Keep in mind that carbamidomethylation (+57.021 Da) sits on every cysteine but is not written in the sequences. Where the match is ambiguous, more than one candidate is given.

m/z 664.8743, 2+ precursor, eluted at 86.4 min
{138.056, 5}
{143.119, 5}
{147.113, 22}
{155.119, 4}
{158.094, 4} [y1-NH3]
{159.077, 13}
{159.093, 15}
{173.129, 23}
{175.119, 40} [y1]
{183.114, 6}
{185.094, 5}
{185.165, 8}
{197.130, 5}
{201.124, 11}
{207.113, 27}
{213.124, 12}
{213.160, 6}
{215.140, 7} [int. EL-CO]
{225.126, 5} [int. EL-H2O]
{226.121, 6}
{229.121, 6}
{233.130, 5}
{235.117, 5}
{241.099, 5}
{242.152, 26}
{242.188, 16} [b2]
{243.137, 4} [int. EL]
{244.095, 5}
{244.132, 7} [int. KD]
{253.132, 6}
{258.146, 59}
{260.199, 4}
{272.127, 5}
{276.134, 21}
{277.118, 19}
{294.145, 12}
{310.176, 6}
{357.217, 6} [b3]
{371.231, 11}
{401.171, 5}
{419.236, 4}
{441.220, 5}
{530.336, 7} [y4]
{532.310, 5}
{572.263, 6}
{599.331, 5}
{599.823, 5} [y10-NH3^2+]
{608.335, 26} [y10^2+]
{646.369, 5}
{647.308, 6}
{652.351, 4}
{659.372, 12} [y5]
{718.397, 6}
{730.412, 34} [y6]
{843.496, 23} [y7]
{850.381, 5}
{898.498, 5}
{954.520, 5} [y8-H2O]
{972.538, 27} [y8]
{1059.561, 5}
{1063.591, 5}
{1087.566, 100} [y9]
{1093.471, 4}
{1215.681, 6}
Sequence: IKDELAELLER (firm)
PTMs: none
Molecular formula: C58H101N15O20
Calculated mass: 1327.7347 Da
Error: -0.5 ppm
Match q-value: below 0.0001
Observed mass: 1327.734 Da

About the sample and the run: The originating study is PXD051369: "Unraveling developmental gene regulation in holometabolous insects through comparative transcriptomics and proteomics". Species of origin: Bombyx mori. Conditions of this sample: material: whole animal; time: pupa, day 3 post-pupation; stage: pupa. The sample was digested using trypsin. The instrument in this experiment was Orbitrap Exploris 480; ions were fragmented by HCD.